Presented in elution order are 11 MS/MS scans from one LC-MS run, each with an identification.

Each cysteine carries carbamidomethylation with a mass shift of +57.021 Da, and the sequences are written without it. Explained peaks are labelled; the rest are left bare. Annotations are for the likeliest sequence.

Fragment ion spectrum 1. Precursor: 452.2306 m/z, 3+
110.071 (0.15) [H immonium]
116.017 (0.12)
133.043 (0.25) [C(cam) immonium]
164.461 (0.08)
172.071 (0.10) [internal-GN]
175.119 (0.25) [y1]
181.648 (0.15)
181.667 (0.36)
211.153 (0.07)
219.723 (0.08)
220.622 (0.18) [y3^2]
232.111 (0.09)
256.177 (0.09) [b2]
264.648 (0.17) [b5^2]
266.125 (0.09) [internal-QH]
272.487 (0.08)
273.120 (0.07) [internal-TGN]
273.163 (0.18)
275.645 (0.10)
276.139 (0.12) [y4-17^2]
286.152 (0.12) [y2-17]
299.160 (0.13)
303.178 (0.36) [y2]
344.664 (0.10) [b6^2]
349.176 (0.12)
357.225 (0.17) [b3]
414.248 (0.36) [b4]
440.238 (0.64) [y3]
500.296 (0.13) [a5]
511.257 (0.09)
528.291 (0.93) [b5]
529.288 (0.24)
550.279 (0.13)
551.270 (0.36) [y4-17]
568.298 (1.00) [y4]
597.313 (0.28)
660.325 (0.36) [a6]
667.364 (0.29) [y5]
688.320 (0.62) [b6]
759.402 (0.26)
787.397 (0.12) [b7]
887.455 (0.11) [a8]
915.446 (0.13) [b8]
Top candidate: RVTGNCVQHQR
Probability correct: 99%
Chemical formula: C53H91N23O17S
Matched intensity: 74%
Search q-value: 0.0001
Protein match: Small ribosomal subunit protein bS18A (rpsR1, P9WH49)
Stretches of unproven order: R1-V2

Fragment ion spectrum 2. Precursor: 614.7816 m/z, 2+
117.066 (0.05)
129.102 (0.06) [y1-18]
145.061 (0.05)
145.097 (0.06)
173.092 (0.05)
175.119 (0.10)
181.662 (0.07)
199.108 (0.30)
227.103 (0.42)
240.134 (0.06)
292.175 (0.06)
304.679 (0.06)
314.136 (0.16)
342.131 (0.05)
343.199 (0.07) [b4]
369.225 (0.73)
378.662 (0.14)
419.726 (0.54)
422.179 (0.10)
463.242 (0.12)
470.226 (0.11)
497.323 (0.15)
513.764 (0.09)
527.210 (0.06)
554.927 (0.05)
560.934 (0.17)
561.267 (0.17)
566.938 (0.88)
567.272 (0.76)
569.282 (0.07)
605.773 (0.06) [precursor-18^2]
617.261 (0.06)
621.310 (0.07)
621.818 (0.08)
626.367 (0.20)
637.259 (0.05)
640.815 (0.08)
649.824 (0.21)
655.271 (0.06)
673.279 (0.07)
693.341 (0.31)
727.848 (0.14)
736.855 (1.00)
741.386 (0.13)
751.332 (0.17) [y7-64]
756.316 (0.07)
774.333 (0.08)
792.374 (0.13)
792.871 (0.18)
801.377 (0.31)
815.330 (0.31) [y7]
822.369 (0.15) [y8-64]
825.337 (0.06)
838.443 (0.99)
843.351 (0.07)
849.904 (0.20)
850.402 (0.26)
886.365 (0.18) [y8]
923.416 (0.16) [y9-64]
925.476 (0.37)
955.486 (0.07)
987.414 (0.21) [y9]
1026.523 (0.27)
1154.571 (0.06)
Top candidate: AGITAGM[Oxidation]SM[Oxidation]TEK
Probability correct: 90%
Chemical formula: C48H85N13O20S2
Matched intensity: 11%
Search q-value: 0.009
Protein match: Probable acyl-CoA dehydrogenase FadE8 (fadE8, I6X9J0)
Stretches of unproven order: A1-I3, G6-K12
Probably mixed in: GSPESSGSQTSPDEKPPR (3+, m/z 614.95): 145.061 is b2 | 175.119 is y1 | 369.225 is y3 | 497.323 is y4 | 626.367 is y5 | 741.386 is y6 | 838.443 is y7 | 925.476 is y8 | 1026.523 is y9

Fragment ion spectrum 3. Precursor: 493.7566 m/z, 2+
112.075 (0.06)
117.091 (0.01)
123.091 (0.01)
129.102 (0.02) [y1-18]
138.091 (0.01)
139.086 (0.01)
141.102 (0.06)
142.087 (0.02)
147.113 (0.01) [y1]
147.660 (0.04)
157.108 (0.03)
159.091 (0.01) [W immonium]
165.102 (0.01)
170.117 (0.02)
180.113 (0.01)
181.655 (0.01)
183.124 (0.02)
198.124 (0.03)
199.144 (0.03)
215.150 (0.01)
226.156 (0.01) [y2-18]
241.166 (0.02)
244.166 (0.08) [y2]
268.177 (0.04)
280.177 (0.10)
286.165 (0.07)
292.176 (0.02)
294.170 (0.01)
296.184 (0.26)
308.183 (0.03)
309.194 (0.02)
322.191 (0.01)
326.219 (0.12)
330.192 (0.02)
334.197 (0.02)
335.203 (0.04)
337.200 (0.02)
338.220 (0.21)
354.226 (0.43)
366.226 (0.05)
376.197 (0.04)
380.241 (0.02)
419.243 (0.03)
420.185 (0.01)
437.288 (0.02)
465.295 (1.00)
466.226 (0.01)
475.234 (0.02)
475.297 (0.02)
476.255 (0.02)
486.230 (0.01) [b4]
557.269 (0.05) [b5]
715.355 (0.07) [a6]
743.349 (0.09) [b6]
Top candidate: RAEEAWPK
Probability correct: 90%
Chemical formula: C44H67N13O13
Matched intensity: 11%
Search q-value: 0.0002
Protein match: Glycogen phosphorylase (glgP, P9WMW1)
Stretches of unproven order: R1-E4

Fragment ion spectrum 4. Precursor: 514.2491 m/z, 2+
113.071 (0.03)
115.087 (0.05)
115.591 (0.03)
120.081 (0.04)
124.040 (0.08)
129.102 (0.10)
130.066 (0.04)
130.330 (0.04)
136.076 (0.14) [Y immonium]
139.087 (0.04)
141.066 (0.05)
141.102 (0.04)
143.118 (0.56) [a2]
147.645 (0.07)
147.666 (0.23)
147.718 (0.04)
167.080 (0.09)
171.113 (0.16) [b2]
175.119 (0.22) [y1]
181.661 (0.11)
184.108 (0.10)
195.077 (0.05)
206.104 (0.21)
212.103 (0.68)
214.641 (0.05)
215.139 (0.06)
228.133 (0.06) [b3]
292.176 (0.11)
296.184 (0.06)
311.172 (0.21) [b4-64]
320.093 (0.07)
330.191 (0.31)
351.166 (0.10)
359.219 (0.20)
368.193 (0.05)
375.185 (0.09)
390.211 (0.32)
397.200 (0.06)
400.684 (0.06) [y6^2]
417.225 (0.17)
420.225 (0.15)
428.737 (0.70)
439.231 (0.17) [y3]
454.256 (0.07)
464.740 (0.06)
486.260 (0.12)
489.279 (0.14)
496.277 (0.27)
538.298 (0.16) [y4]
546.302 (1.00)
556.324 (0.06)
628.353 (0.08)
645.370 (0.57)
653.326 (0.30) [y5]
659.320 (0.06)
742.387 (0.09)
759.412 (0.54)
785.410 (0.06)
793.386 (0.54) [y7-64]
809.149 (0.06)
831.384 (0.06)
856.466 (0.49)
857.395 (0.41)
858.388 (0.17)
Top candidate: AVGM[Oxidation]DVYTR
Probability correct: 99%
Chemical formula: C43H70N12O15S
Matched intensity: 23%
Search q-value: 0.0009
Protein match: Putative S-adenosyl-L-methionine-dependent methyltransferase Rv0830 (Rv0830, P9WFI3)
Stretches of unproven order: A1-V2, Y7-T8
Probably mixed in: VAPNVGVSQR (2+, m/z 513.79): 390.211 is y3 | 489.279 is y4 | 546.302 is y5 | 645.370 is y6 | 759.412 is y7 | 856.466 is y8

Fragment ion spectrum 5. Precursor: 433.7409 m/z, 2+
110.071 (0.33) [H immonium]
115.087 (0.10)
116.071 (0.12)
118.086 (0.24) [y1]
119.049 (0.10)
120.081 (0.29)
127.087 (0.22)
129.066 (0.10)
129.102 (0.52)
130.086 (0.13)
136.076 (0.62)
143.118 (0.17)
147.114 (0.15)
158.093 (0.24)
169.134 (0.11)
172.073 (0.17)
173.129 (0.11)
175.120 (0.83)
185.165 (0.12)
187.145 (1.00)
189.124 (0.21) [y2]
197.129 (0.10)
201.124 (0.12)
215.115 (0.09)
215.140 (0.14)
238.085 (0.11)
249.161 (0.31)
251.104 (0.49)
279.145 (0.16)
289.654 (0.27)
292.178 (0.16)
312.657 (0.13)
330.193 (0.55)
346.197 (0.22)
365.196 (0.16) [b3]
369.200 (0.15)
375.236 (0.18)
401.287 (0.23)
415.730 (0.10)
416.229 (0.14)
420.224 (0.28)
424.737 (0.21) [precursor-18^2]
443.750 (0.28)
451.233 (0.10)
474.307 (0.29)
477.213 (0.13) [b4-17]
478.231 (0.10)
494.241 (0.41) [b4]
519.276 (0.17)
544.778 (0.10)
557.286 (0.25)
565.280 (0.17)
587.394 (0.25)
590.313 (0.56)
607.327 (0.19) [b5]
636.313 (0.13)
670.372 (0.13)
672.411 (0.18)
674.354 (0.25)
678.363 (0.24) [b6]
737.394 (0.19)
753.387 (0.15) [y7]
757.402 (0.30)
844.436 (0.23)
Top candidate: LNHELAAV
Probability correct: 99%
Chemical formula: C38H63N11O12
Matched intensity: 15%
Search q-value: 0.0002
Protein match: CRISPR system Cms endoribonuclease Csm3 (csm3, P9WJF9)
Stretches of unproven order: N2-H3
Probably mixed in: TIGNASSLHTSGR (3+, m/z 434.23): 175.120 is y1 | 215.140 is b2 | 420.224 is y4 | 557.286 is y5 | 670.372 is y6 | 757.402 is y7 | 844.436 is y8

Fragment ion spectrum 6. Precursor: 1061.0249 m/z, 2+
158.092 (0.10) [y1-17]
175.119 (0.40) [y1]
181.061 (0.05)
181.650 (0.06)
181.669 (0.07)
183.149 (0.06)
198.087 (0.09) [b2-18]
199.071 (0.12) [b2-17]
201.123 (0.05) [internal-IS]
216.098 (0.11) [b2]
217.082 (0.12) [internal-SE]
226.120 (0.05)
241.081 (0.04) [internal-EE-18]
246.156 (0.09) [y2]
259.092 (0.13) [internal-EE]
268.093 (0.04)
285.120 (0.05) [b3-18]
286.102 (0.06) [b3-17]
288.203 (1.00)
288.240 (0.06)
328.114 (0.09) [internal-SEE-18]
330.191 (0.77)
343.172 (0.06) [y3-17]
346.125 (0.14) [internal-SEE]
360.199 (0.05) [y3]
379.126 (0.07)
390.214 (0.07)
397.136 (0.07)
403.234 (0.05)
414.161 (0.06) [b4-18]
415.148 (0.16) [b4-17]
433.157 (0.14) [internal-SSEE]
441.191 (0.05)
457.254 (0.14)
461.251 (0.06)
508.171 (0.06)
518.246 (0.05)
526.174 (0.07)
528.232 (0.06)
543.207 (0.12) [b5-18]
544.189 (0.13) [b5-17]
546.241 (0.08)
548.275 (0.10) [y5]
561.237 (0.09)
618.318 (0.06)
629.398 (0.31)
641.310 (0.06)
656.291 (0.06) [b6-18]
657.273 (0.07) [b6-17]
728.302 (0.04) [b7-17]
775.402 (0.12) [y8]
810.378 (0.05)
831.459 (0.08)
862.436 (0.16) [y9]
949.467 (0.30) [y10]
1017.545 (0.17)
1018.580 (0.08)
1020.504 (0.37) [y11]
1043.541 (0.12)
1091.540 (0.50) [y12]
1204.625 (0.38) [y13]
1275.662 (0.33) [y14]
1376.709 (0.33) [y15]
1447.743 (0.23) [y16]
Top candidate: QSSEELATALAASSGGISTNAR
Probability correct: 99%
Chemical formula: C85H145N27O36
Matched intensity: 57%
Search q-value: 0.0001
Protein match: HTH-type transcriptional regulator MmpR5 (mmpR5, I6Y8F7)
Stretches of unproven order: Q1-S2, S3-L6, G15-I17, S18-T19

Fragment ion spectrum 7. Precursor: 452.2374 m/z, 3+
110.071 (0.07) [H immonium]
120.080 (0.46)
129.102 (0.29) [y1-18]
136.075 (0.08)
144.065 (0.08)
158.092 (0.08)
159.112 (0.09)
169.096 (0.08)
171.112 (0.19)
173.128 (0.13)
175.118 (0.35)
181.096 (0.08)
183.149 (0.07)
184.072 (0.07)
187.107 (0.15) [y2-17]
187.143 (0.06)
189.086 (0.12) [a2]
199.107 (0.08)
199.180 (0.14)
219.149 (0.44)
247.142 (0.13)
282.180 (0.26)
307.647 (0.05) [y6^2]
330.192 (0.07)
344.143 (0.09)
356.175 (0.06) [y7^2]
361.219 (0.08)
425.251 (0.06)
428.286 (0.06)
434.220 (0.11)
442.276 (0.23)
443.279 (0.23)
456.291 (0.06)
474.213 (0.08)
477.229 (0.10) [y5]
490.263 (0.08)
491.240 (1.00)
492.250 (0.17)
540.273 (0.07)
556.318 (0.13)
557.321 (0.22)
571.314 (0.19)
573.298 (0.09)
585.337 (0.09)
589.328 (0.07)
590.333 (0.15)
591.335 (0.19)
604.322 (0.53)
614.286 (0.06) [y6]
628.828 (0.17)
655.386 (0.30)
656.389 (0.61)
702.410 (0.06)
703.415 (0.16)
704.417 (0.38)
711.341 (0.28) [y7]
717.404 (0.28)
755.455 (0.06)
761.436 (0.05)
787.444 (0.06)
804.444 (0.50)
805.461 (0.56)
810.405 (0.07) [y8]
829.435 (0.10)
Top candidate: DTSLKVPHGESGK
Probability correct: 90%
Chemical formula: C57H95N17O21
Matched intensity: 11%
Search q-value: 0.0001
Protein match: DNA-directed RNA polymerase subunit beta (rpoB, P9WGY9)
Stretches of unproven order: D1-K5, G9-K13
Probably mixed in: VSLIGAGMR (2+, m/z 452.26): 175.118 is y1 | 434.220 is y4 | 491.240 is y5 | 604.322 is y6 | 717.404 is y7

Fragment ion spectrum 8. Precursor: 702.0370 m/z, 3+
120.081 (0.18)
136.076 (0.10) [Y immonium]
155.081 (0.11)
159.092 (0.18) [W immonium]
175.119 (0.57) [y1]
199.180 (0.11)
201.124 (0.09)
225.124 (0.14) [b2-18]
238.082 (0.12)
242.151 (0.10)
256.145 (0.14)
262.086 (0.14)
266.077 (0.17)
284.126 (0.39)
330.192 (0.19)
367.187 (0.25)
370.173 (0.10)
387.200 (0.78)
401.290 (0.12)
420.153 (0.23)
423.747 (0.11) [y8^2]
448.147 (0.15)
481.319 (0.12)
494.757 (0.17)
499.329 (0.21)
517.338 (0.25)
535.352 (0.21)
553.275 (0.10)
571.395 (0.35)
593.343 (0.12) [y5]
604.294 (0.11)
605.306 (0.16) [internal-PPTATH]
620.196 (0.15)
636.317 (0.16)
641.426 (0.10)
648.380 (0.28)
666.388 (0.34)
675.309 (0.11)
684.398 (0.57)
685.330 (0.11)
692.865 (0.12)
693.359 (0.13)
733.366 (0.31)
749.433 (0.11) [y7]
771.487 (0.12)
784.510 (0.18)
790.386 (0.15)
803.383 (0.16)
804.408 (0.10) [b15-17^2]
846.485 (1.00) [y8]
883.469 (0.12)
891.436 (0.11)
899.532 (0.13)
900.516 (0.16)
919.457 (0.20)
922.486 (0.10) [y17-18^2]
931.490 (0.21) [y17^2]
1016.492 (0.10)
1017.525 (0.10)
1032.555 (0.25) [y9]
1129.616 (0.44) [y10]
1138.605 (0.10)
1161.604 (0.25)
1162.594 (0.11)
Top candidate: [Acetyl]-TVPPTATHQPWPGVIAAYR
Probability correct: 90%
Chemical formula: C98H146N26O26
Matched intensity: 28%
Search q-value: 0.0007
Protein match: Threonine synthase (thrC, P9WG59)
Stretches of unproven order: T1-V2, P3-Q9, G13-V14, I15-Y18

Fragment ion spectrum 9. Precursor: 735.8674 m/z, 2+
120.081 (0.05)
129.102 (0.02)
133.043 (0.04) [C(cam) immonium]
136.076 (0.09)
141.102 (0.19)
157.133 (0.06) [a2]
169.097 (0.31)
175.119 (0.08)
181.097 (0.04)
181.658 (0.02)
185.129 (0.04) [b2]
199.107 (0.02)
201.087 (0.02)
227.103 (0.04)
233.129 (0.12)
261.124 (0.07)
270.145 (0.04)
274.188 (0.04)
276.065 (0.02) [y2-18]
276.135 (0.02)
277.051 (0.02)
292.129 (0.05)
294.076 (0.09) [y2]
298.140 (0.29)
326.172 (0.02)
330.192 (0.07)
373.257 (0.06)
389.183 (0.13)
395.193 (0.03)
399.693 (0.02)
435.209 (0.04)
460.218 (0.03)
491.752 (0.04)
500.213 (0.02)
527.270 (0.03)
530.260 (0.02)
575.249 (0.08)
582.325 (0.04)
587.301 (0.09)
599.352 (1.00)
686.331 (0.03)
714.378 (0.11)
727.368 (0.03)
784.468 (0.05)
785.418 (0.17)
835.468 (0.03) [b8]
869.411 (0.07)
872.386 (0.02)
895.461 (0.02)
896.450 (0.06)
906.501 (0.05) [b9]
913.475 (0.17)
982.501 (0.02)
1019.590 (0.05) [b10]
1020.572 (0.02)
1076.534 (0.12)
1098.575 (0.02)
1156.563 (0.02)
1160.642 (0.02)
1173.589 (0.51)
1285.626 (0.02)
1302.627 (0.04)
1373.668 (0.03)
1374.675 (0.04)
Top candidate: ALATLIDHAISACD
Probability correct: 90%
Chemical formula: C62H103N17O22S
Matched intensity: 7%
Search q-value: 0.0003
Protein match: Dimethylallyltranstransferase (grcC2, O05572)
Stretches of unproven order: A1-L2, A3-H8, S11-A12, C13-D14

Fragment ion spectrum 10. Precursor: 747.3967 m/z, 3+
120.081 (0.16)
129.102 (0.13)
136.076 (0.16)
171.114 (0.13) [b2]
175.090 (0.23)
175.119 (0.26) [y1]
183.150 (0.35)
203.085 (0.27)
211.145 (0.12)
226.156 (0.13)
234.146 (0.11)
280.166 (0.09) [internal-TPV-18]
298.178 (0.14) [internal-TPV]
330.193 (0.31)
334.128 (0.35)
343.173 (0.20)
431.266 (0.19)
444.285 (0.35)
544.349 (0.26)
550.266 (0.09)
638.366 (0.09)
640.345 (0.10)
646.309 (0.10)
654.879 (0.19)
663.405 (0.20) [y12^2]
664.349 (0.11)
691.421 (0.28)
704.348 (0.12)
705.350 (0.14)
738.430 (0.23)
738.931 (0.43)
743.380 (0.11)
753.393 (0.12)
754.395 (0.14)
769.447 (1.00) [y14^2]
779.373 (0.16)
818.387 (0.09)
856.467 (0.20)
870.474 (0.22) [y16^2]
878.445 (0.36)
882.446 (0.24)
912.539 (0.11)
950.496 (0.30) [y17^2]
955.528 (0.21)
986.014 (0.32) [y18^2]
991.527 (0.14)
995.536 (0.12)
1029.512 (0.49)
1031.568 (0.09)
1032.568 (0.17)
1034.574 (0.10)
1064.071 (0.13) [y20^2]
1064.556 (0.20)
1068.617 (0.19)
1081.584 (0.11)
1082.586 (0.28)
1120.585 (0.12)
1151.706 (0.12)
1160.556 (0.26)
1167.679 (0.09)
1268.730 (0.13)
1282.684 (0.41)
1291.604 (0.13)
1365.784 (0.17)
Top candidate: IGVACSDPDAILATPVETVRR
Probability correct: 90%
Chemical formula: C95H162N28O32S
Matched intensity: 21%
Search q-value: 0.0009
Protein match: Putative pre-16S rRNA nuclease (Rv2554c, P9WGV7)
Stretches of unproven order: S6-D7, P8-D9, A10-R20
Probably mixed in: MAMMFEDGHPLSK (2+, m/z 747.33): 203.085 is b2 | 234.146 is y2 | 334.128 is b3 | 444.285 is y4 | 638.366 is y6 | 753.393 is y7 | 882.446 is y8 | 1029.512 is y9 | 1160.556 is y10

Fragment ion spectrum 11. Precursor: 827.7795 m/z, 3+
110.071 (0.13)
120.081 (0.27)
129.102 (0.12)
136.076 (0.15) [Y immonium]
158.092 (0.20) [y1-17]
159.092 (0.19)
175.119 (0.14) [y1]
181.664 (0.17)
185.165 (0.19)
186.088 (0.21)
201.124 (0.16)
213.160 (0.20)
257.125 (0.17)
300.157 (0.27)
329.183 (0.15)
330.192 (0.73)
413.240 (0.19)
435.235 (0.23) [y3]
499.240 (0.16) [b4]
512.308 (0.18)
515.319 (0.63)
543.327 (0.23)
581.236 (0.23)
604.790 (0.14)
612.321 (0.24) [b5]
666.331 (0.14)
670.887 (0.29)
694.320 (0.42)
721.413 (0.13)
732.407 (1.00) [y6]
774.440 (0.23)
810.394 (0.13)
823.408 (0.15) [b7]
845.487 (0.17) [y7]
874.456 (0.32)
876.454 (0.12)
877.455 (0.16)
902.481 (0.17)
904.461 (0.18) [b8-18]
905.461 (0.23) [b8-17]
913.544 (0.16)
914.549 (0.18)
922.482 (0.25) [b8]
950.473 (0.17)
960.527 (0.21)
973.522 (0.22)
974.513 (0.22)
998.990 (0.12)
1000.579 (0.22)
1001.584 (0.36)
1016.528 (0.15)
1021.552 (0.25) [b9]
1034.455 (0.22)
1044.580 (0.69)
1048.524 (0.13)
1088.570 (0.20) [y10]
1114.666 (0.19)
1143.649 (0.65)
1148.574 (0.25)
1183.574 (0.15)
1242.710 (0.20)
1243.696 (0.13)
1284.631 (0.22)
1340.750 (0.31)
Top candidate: LPQCIPNVVLGTTDGALPSIPYR
Probability correct: 90%
Chemical formula: C111H181N29O33S
Matched intensity: 23%
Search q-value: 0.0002
Protein match: Phospholipase C A (plcA, P9WIB5)
Stretches of unproven order: L1-C4, P6-N7, L10-T13, D14-A16, P18-I20, P21-Y22
Probably mixed in: LVTPELSGSLLPGITR (2+, m/z 826.98): 213.160 is b2 | 543.327 is y5 | 913.544 is y9 | 1000.579 is y10 | 1242.710 is y12

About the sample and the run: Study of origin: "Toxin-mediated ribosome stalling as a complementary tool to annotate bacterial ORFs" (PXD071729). The sample comes from Mycobacterium tuberculosis H37Rv. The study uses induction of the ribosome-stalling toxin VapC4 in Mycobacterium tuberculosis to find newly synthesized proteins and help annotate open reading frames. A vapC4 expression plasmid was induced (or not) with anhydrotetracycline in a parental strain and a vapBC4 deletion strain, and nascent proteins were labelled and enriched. The protease here was trypsin. The peptides were measured on Orbitrap Eclipse.